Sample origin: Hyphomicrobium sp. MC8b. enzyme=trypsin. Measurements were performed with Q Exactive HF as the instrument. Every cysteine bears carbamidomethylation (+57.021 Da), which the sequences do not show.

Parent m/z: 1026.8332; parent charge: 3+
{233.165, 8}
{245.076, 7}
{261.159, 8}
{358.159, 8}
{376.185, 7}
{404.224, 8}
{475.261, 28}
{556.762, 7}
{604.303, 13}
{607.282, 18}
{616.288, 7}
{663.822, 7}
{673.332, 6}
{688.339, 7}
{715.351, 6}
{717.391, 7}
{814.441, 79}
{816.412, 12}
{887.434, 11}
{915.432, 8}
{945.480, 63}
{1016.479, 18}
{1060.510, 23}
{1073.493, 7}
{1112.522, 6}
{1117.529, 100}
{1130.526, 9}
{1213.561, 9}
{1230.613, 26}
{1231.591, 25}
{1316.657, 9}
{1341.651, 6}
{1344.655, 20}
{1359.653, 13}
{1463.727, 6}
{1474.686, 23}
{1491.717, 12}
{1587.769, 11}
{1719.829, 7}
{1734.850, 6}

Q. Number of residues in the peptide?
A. 28 residues.

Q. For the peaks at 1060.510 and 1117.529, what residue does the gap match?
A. Observed difference: 57.019. Matching residue: glycine (G). Residue mass: 57.021.

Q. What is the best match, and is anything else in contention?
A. TPGRFEQAEGGTLFLDEIGDMPLEAQTR (almost certain)

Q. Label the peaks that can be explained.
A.
233.165 → int(LF-CO)
245.076 → int(DE)
261.159 → int(LF)
358.159 → int(LDE)
376.185 → int(FLD)
404.224 → y3
475.261 → y4
556.762 → b11-H2O(2+)
604.303 → y5
607.282 → b12-H2O(2+)
616.288 → b12(2+)
663.822 → b13-H2O(2+)
688.339 → b6
715.351 → int(PGRFEQ)
717.391 → y6
814.441 → y7
887.434 → b8
945.480 → y8
1016.479 → b9
1060.510 → y9
1073.493 → b10
1112.522 → b11-H2O
1117.529 → y10
1130.526 → b11
1213.561 → b12-H2O
1230.613 → y11
1316.657 → a13
1341.651 → y12-H2O
1344.655 → b13
1359.653 → y12
1463.727 → a14
1474.686 → y13
1491.717 → b14
1587.769 → y14
1719.829 → b16
1734.850 → y15

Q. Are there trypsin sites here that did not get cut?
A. 1 found, after R4.

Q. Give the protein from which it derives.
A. DNA-binding transcriptional regulator NtrC (ntrC, A0A1I7NWL1, Hyphomicrobium facile), residues 224 to 251 (other genes whose proteins hold it: 1).

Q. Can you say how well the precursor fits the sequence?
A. Using the theoretical m/z of 1026.8327, one obtains an error of +0.4 ppm.